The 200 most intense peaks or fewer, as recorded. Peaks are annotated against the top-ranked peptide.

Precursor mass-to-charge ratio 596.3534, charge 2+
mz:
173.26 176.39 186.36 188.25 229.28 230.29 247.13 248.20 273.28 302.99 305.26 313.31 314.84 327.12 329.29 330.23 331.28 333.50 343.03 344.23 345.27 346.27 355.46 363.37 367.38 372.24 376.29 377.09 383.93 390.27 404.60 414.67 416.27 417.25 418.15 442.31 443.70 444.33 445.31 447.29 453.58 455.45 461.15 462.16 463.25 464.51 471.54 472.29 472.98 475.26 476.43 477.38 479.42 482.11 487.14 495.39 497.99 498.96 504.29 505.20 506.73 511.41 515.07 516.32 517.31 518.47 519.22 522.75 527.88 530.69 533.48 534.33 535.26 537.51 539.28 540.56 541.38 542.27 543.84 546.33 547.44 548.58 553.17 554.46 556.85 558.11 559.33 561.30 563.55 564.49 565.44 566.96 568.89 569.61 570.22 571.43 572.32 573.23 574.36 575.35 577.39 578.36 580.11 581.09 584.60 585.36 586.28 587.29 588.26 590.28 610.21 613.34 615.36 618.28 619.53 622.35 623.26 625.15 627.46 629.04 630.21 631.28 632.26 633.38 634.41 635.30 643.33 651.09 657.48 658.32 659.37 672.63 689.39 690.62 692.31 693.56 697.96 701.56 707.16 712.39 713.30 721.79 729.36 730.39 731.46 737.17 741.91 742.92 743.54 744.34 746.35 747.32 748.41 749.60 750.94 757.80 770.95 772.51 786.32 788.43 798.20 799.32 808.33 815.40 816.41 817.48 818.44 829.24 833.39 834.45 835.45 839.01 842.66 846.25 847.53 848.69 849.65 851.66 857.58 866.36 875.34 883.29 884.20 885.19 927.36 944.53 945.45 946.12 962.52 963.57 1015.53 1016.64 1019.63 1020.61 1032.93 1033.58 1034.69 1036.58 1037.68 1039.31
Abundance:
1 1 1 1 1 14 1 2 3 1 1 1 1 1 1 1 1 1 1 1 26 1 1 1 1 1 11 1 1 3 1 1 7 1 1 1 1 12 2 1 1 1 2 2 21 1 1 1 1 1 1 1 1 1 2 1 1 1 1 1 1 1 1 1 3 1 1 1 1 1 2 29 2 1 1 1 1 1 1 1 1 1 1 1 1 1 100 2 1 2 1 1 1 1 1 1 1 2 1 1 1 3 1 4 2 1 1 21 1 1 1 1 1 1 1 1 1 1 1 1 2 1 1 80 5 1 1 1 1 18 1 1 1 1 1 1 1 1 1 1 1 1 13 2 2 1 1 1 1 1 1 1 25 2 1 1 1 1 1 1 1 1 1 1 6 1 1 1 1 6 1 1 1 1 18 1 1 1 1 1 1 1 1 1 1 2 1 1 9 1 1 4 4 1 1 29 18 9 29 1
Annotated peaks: 345.27 -> b1, 376.29 -> y1, 377.09 -> y1 iso1, 416.27 -> a2, 444.33 -> b2, 445.31 -> b2 iso1, 463.25 -> y2, 517.31 -> y3-NH3, 518.47 -> y3-NH3 iso1, 534.33 -> y3, 535.26 -> y3 iso1, 559.33 -> b3, 587.29 -> p-H2O^2, 633.38 -> y4, 634.41 -> y4 iso1, 658.32 -> b4, 659.37 -> b4 iso1, 729.36 -> b5, 748.41 -> y5, 749.60 -> y5 iso1, 816.41 -> b6, 817.48 -> b6 iso1, 847.53 -> y6, 848.69 -> y6 iso1
Rank 1: [+229.1629]-DVDVASK[+229.1629]
Posterior probability: 99%
Next best: none
Mods: a TMT 6/10/11-plex tag on the N-terminus and a TMT 6/10/11-plex tag on K7; Molecular formula: C46[13C]8H92N10[15N]2O17; Theoretical neutral mass: 1190.6912 Da; Protein: EGF-like domain-containing protein (PAPYR_5068, A0ABQ8UMT4); Position in protein: 745-751; Order not fixed by the main ion series: none

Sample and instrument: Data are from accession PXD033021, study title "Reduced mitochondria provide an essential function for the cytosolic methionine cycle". organism=Paratrimastix pyriformis. The study maps the subcellular proteome of the free-living anaerobic flagellate Paratrimastix pyriformis, which has reduced mitochondria, using LOPIT. Differential centrifugation fractions were TMT-labelled, pooled into one multiplex and split into high-pH reversed-phase fractions, to assign proteins to organelles including those of one-carbon folate metabolism. Experimental condition: material: cells; tmt channels: differential centrifugation subcellular fractions (LOPIT). Proteins were subjected to digestion with trypsin. Spectra were recorded on Orbitrap Fusion using CID fragmentation. Fragment masses are of low resolution, good to about 0.5 m/z.